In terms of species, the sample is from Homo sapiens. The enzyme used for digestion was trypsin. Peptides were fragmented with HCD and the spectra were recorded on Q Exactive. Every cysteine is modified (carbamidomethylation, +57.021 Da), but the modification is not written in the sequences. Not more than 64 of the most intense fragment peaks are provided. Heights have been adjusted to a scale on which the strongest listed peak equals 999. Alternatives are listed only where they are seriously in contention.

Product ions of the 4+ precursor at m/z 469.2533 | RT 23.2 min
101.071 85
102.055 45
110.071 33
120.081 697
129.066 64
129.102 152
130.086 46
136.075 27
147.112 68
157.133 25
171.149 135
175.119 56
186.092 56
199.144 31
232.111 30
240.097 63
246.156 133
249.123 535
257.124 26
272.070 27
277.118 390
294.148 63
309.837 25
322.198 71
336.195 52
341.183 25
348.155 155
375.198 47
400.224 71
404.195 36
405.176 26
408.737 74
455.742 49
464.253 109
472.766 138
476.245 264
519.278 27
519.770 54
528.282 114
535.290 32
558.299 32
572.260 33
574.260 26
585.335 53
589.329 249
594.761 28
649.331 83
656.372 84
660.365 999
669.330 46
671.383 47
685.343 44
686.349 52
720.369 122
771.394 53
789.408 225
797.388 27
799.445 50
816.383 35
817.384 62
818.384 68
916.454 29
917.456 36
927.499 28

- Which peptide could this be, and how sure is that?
  RKDSAIQQQVANLQM(+15.99)K
Match confidence: near certain

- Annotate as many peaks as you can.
  147.112 = y1+ +K | 294.148 = y2+ +M(+15.99) | 535.290 = y4+ +LQ | 649.331 = y5+ +N | 720.369 = y6+ +A | 558.299 = b5+ | 671.383 = b6+ +I | 336.195 = b6++ | 799.445 = b7+ +Q | 927.499 = b8+ +Q | 464.253 = b8++ | 309.837 = b8+++ | 528.282 = b9++ +Q | 129.102 = y1-H2O+ | 130.086 = y1-NH3+ | 277.118 = y2-NH3+ | 404.195 = y3-H2O+ | 405.176 = y3-NH3+ | 585.335 = y5-CH4SO+ | 656.372 = y6-CH4SO+ | 455.742 = b8-NH3++ | 519.278 = b9-H2O++ | 519.770 = b9-NH3++ | 101.071 = imm. Q
Probable co-eluting peptide: FEALTEAR, charge 2, m/z 468.74; its peaks: 175.119 = y1+ | 246.156 = y2+ | 348.155 = b3+ | 375.198 = y3+ | 476.245 = y4+ | 589.329 = y5+ | 660.365 = y6+ | 789.408 = y7+